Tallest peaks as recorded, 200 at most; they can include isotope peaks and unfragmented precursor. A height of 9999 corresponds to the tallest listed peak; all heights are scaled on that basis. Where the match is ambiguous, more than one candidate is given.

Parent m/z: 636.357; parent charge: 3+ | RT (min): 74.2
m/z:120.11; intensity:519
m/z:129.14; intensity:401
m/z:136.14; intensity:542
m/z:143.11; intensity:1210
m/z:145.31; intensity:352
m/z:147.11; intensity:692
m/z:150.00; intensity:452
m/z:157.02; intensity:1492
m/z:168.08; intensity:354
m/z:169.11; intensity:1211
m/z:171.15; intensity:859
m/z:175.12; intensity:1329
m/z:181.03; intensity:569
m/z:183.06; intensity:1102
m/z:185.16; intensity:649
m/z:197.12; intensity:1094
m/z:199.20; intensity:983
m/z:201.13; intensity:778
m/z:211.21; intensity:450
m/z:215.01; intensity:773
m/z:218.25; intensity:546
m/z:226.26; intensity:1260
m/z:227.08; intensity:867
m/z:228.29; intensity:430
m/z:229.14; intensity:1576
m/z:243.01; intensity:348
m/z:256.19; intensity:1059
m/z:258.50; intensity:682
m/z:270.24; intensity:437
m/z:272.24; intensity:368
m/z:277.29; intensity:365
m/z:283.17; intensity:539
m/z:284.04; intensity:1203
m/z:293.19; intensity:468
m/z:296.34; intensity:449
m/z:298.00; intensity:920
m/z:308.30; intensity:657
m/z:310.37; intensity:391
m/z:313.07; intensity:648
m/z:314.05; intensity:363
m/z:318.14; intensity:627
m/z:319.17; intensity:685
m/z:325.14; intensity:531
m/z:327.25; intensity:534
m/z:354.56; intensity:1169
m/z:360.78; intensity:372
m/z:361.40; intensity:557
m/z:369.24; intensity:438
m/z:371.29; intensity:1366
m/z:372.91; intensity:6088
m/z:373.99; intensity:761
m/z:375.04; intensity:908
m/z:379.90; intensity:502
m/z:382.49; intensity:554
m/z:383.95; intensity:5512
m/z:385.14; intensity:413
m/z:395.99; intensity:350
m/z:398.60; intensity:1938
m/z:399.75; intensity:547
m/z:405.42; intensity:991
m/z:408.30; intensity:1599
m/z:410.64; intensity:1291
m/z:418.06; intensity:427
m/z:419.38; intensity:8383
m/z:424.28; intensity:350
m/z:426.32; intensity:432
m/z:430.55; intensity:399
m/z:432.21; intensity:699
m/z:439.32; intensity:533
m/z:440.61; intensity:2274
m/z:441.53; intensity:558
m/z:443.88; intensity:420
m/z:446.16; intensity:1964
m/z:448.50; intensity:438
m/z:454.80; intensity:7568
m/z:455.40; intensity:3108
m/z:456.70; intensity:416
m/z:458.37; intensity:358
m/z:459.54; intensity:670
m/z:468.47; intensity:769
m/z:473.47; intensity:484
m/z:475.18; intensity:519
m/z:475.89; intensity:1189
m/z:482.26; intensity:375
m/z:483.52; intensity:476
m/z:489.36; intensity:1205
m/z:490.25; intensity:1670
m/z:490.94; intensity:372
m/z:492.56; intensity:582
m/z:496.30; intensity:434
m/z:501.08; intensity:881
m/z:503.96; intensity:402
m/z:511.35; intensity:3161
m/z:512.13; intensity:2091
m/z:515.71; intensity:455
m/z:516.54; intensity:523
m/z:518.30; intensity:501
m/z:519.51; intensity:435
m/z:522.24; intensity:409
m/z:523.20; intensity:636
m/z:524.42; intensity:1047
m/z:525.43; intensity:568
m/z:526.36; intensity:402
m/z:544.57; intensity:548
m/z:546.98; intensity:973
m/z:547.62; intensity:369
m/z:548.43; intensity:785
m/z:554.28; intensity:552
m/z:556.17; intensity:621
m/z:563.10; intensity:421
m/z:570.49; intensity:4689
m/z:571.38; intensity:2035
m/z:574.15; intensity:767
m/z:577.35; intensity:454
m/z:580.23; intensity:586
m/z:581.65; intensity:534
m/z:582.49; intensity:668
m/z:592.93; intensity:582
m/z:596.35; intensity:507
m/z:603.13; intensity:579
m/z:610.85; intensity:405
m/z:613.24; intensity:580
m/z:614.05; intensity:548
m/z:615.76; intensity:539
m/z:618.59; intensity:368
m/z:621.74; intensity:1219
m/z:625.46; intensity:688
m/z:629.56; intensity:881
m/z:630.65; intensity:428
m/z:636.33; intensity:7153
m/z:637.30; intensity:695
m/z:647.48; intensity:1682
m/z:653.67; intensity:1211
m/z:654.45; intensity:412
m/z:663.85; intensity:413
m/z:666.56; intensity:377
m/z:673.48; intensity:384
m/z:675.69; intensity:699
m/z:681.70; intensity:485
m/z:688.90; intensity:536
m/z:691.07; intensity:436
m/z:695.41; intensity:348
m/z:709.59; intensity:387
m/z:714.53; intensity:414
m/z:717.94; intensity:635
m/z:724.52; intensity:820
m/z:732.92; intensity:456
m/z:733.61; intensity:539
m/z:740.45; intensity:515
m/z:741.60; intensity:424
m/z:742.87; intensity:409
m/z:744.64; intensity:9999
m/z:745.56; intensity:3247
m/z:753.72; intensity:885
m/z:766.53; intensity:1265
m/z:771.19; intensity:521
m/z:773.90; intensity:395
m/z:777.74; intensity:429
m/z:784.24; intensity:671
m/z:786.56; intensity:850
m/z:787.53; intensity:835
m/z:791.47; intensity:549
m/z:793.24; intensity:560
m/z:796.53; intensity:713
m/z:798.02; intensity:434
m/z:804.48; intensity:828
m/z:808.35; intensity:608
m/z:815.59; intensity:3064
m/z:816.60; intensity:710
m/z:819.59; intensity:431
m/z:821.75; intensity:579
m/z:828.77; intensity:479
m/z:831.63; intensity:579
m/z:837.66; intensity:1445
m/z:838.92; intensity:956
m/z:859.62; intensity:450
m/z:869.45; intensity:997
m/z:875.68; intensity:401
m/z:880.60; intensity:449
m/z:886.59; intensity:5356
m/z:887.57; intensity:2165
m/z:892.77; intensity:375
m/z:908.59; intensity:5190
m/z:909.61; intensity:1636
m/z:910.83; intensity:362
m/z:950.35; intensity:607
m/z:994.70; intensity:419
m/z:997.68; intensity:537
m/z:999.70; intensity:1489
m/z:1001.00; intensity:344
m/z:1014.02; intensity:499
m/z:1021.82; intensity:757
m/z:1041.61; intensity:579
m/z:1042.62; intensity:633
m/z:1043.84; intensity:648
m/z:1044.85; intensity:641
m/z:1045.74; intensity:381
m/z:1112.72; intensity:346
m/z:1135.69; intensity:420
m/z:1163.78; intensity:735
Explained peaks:
y1 175.12
y6++ 372.91
b7++ 383.95
y7++ 408.30
y3 419.38
b9++ 454.80
b10++ 511.35
b5 524.42
b11++ 546.98
y4 548.43
y5 647.48
y6 744.64
y6 isotope 745.56
b7 766.53
y7 815.59
y7 isotope 816.60
b8 837.66
y8 886.59
y8 isotope 887.57
b9 908.59
b9 isotope 909.61
y9 999.70
b12 1163.78
Sequences that fit:
1. ARAPQELAAIAAPVELMR (confidence 99%)
Chemical formula: C83H143N25O24S; Calculated monoisotopic mass: 1906.0459 Da; Share of listed intensity explained: 37%; Cleavages seen: 11 of 17

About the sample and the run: Species: Methylorubrum extorquens PA1. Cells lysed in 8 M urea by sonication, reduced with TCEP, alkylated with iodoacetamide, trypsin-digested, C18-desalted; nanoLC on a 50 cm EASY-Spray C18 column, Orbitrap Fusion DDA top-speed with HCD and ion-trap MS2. Conditions of this sample: strain: PA1; material: bacterial cells. Digestion enzyme: trypsin. The fragmentation method was HCD, and the measurements were made on Orbitrap Fusion. The fragment scans are low resolution (about ±0.5 m/z).